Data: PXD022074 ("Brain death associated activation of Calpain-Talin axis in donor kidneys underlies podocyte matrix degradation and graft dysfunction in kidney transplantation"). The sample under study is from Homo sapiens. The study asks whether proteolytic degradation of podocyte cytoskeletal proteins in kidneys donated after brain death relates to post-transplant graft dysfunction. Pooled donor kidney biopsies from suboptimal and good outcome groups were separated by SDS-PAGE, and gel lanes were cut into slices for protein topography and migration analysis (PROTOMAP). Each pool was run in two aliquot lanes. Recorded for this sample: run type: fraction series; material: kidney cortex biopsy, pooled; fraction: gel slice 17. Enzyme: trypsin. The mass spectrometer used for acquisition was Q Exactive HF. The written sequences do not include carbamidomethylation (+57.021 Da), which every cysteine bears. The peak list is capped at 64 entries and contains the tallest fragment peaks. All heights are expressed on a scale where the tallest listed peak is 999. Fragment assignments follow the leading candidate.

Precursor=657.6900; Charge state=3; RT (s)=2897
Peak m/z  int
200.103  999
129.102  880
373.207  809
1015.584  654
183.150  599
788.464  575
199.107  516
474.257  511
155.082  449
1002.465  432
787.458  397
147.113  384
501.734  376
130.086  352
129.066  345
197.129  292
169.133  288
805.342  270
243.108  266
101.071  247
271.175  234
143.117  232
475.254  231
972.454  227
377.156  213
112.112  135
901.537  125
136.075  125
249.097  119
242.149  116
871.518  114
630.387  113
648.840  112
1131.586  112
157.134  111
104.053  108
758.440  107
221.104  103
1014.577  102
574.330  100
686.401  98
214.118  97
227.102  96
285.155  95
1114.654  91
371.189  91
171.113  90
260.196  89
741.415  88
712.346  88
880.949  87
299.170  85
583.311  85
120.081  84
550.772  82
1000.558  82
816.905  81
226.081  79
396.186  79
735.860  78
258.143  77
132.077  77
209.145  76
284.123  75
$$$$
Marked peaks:
129.102  y1-H2O
183.150  a2
147.113  y1
130.086  y1-NH3
101.071  imm Q
871.518  y7
630.387  y5
1131.586  y9
104.053  imm M
758.440  y6
260.196  y2
741.415  y6-NH3
712.346  b6
880.949  y14++
583.311  b5
550.772  b9++
1000.558  y8
816.905  y13++
735.860  b12++
Peptide: (+26.02)-ALKDEEKMELQEIQLK
Match probability: 85%
Alternative assignments: something unlisted [15%]
Modifications: an acetaldehyde adduct on the N-terminus; Calculated monoisotopic mass: 1970.0394 Da; Error: +4.4 ppm; Matched intensity: 26%; Bond coverage: 12 of 15; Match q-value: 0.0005; Organism: Homo sapiens; Order taken from the database: A1-L2, D4-E5, I13-Q14